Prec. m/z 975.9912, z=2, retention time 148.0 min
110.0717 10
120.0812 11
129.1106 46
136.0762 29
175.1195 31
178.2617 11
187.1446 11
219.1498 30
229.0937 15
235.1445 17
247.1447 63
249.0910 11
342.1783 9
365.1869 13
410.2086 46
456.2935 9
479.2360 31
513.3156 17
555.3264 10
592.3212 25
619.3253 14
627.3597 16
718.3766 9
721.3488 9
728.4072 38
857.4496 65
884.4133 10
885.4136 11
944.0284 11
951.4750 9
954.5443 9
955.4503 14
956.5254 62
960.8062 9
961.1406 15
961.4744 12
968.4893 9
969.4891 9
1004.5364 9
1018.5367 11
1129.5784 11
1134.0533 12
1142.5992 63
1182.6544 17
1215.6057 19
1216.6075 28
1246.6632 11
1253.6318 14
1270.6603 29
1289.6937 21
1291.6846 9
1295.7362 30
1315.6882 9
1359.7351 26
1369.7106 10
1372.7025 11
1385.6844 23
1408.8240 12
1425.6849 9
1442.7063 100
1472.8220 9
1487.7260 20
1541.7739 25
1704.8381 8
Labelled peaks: 120.0812 (imm F), 136.0762 (imm Y), 175.1195 (y(1)), 219.1498 (a(2)), 247.1447 (b(2)), 410.2086 (b(3)), 456.2935 (y(4)), 513.3156 (y(5)), 627.3597 (y(6)), 728.4072 (y(7)), 857.4496 (y(8)), 956.5254 (y(9)), 1142.5992 (y(10)), 1253.6318 (y(11)-NH3), 1270.6603 (y(11)), 1385.6844 (y(12)), 1425.6849 (y(13)-NH3), 1442.7063 (y(13)), 1541.7739 (y(14)), 1704.8381 (y(15))
Assignment: VFYVGDQWVETNGPIAR (confidence 99%)
Chemical formula: C90H131N23O26
Calculated monoisotopic mass: 1949.9636 Da
Error: +2.2 ppm
Share of listed intensity explained: 52%
Bond coverage: 13 of 16
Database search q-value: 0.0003
Residues whose order the peaks leave open: V1-F2, P14-A16

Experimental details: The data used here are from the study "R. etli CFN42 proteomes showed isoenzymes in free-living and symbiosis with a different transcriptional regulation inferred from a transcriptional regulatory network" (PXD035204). Taxonomy: Rhizobium etli CFN 42. Experimental condition: strain: CFN42; material: free-living cells; setting: free-living culture; time: 6 h growth; medium: minimal medium with ammonium chloride and succinate. Proteins were proteolysed with trypsin. Fragmentation by HCD; spectra measured on LTQ.